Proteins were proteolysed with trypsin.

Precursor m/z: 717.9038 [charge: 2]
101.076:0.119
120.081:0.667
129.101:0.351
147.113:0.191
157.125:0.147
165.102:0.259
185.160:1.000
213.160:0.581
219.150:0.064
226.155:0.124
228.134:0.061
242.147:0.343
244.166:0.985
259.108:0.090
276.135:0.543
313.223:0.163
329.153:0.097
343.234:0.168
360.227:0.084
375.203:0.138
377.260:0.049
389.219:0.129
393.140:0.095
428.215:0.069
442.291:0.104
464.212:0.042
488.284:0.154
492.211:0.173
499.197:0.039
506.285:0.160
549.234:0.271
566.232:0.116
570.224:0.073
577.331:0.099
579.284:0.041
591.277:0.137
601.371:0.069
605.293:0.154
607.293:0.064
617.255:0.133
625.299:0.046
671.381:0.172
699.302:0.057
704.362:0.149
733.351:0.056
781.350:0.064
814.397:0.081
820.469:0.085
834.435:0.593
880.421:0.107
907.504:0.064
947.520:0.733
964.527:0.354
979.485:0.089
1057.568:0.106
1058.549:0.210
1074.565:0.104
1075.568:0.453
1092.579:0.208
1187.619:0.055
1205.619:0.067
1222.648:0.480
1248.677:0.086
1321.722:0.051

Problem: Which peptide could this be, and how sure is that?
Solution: IVFQLYNDVVPK - almost certain

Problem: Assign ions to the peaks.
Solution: 120.081: immonium F, 129.101: y1-H2O, 147.113: y1, 213.160: b2, 226.155: y2-H2O, 244.166: y2, 276.135: internal FQ, 343.234: y3, 360.227: b3, 375.203: internal VFQ, 389.219: internal FQL, 393.140: internal YND, 428.215: internal NDVV, 488.284: b4, 492.211: internal YNDV, 601.371: b5, 834.435: y7, 947.520: y8, 1057.568: y9-H2O, 1058.549: y9-NH3, 1074.565: b9-H2O, 1092.579: b9, 1205.619: y10-NH3, 1222.648: y10, 1321.722: y11

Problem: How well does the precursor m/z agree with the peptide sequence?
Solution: Computed m/z 717.9032, giving +0.8 ppm error.